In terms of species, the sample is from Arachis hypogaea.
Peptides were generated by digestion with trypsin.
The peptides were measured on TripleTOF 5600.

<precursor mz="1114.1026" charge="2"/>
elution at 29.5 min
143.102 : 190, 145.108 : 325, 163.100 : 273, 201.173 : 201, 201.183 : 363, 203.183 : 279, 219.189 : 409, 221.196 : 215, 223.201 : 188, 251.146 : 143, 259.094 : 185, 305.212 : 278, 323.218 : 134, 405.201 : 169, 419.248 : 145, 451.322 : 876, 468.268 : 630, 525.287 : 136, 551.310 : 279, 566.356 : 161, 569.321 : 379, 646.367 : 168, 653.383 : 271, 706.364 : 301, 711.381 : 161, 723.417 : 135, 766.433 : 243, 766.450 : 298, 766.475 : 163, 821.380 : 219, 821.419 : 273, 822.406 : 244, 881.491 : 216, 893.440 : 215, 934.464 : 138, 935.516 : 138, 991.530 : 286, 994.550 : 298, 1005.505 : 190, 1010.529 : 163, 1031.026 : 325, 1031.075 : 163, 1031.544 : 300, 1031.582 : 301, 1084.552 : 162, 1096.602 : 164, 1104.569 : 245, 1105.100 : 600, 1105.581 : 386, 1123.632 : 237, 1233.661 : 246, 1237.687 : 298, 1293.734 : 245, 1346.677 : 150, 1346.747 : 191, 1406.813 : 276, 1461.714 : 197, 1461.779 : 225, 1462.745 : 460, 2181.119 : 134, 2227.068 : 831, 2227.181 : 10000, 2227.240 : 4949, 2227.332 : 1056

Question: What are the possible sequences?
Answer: [iTRAQ8plex]-YTHDLGLELDLSDK[iTRAQ8plex] - 0.99

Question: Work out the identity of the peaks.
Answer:
451.322  y1+
566.356  y2+
653.383  y3+
766.450  y4+
881.491  y5+
1123.632  y7+
1293.734  y9+
1406.813  y10+
468.268  b1+
569.321  b2+
821.419  b4+
991.530  b6+
1233.661  b8+
1346.747  b9+
1461.779  b10+
551.310  b2-H2O+
1105.100  p-H2O++
1105.581  p-NH3++
2227.240  p+

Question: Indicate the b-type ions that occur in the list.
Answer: b1, b2, b4, b6, b8, b9 and b10.

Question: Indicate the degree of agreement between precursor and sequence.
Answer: The calculated m/z comes out at 1114.1069, for an error of -3.9 ppm.

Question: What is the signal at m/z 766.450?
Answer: The peak at m/z 766.450 comes from y4+, that is, the last 4 residues (LSDK), charge 1+.